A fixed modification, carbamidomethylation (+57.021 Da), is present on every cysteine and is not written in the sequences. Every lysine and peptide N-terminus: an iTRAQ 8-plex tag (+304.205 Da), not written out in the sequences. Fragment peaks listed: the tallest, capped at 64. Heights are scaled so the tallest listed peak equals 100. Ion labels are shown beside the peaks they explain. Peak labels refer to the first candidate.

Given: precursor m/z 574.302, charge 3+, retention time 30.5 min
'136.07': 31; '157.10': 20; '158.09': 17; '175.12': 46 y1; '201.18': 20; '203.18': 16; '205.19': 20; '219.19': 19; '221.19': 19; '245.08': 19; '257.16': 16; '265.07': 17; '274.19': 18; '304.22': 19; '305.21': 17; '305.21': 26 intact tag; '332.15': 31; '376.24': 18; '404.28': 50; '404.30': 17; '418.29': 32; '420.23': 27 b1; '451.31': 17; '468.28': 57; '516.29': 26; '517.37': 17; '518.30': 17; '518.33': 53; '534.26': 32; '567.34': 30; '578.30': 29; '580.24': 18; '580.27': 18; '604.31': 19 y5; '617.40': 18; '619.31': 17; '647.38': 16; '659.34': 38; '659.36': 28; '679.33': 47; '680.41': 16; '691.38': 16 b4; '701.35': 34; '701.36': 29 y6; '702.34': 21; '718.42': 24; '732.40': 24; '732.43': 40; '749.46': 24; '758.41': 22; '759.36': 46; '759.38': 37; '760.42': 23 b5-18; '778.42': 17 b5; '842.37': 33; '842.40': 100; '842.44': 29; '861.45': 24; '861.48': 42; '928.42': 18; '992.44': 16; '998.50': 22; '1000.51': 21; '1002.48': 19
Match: DASISLEPDLSNR
Estimated confidence: strong
Modified residues: only the fixed ones
Intensity explained: 12%
Bond coverage: 6 of 12
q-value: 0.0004
Residues whose order the peaks leave open: A2-I4, L6-E7, D9-N12

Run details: The analysed material came from Felis catus. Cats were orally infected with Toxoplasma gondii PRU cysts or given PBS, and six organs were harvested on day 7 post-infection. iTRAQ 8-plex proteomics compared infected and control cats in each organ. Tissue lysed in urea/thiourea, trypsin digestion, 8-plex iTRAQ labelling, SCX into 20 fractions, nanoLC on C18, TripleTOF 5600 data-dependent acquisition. Enzyme: trypsin. Spectrometer: TripleTOF 5600.